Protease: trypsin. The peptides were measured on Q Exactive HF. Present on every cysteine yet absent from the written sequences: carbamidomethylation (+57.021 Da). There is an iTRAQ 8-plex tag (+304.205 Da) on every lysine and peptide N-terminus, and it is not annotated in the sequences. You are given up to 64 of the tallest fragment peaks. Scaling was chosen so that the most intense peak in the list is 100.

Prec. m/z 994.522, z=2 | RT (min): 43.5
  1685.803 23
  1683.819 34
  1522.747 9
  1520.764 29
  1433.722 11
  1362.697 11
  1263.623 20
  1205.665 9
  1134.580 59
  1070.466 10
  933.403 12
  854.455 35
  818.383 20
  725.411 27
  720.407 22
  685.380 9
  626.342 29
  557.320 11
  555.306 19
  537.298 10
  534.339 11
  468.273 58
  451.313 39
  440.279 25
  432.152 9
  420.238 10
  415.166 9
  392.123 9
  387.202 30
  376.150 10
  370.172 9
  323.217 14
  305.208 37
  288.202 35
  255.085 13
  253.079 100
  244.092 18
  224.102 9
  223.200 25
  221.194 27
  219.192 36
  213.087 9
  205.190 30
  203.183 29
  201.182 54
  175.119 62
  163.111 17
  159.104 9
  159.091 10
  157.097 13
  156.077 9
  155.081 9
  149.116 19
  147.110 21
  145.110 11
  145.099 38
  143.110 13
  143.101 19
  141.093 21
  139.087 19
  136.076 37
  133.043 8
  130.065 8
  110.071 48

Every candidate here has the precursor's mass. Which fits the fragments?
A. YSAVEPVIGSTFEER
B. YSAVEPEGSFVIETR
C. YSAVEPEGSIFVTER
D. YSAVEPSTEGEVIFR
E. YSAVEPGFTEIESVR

Candidate D. Matched b and y fragment ions: 11 for A, 11 for B, 11 for C, 13 for D and 11 for E.

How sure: high
Peak annotations: 136.076 is immonium Y, 175.119 is y1, 440.279 is a1, 468.273 is b1, 534.339 is y4, 537.298 is b2-18, 555.306 is b2, 626.342 is b3, 720.407 is y6, 725.411 is b4, 854.455 is b5, 1134.580 is y10, 1263.623 is y11, 1362.697 is y12, 1433.722 is y13, 1520.764 is y14